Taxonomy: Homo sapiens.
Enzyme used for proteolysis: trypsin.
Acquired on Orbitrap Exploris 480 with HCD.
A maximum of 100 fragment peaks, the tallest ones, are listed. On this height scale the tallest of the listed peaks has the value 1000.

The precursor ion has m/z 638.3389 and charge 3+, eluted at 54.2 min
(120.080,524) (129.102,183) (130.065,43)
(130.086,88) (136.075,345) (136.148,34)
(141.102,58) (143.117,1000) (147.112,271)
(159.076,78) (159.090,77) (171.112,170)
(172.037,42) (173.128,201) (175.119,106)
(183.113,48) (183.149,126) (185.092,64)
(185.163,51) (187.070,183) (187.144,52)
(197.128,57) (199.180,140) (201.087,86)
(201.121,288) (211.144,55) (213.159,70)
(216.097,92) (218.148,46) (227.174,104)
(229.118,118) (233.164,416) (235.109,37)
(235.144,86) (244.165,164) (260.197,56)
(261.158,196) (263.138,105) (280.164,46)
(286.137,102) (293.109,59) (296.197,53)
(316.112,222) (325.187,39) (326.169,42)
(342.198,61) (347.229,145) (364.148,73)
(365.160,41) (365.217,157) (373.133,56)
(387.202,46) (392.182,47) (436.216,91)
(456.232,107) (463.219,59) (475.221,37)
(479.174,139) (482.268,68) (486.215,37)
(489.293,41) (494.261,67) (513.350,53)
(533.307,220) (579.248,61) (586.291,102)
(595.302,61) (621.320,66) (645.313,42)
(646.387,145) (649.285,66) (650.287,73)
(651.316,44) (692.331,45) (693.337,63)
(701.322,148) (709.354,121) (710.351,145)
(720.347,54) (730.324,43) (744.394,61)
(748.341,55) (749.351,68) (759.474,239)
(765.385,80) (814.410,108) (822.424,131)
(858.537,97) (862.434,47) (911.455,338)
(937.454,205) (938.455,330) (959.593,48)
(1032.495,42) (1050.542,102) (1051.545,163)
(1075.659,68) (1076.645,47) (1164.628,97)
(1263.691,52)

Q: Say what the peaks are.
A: 147.112 = y1 +K | 260.197 = y2 +L | 347.229 = y3 +S | 533.307 = y4 +W | 646.387 = y5 +I | 759.474 = y6 +L | 858.537 = y7 +V | 959.593 = y8 +T | 261.158 = b2 +FI | 651.316 = b6 | 129.102 = y1-H2O | 130.086 = y1-NH3 | 233.164 = a2 | 387.202 = int IWS | 120.080 = imm(F) | 159.090 = imm(W)

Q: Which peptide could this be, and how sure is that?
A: FIMTASSDTTVLIWSLK, 0.99

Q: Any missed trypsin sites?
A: No missed sites.